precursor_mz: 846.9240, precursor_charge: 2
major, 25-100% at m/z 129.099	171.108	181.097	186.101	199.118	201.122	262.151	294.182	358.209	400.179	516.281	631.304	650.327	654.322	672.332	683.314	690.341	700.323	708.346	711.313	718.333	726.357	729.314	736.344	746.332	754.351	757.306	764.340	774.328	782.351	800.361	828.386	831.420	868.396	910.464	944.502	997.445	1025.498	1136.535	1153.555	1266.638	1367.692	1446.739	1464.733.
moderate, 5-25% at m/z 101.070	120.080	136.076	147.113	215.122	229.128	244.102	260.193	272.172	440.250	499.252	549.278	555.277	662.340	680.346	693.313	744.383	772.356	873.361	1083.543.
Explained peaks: y1+ +K (147.11) | y2+ +L (260.19) | y7+ (910.46) | y8+ +D (1025.50) | y9+ +Q (1153.56) | y10+ +I (1266.64) | y11+ +T (1367.69) | y12+ +P (1464.73) | y9-NH3+ (1136.54) | y12-H2O+ (1446.74) | a2+ (201.12) | int. PTIQ (440.25) | int. PTIQD (555.28) | Imm-Q (101.07) | Imm-F (120.08)
ID: EVPTIQDWTESFLK, probability 99%
PTMs: none | Elemental formula: C78H117N17O25 | Monoisotopic mass: 1691.8407 Da | Backbone bonds with an ion: 8 of 13 | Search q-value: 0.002 | Order not fixed by the main ion series: E1-V2, W8-F12

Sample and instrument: The sample was digested using trypsin.